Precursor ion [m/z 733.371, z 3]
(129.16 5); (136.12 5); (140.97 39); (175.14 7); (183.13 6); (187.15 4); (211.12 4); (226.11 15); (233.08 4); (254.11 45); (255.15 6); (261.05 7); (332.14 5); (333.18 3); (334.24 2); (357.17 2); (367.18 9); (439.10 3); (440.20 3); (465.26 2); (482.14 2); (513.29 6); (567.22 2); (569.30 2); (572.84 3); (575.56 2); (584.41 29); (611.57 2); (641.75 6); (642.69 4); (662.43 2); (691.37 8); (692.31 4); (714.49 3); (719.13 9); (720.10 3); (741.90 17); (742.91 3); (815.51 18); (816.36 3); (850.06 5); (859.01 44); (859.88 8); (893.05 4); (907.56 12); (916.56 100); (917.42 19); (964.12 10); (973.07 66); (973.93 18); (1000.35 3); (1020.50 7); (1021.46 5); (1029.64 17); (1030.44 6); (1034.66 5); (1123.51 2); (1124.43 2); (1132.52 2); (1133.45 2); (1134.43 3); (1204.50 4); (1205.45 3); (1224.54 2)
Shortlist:
1. (carb)-PLLDSFTVDHTRMEAPAVR: 0.75
Neutral mass: 2197.091 Da
Fragment matches: b1 at 140.97 | y1 at 175.14 | a2 at 226.11 | b2 at 254.11 | b3 at 367.18 | b4 at 482.14 | y5 at 513.29 | b5 at 569.30 | y10(2+) at 584.41 | y11(2+) at 641.75 | y12(2+) at 691.37 | y13(2+) at 741.90 | y14(2+) at 815.51 | y15(2+) at 859.01 | y16-H2O(2+) at 907.56 | y16(2+) or b8 at 916.56 | y17-H2O(2+) at 964.12 | y17(2+) at 973.07 | y18(2+) at 1029.64

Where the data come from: The protease here was trypsin. Mass spectrometer Orbitrap Fusion, fragmentation HCD. Fragment masses are of low resolution, good to about 0.5 m/z.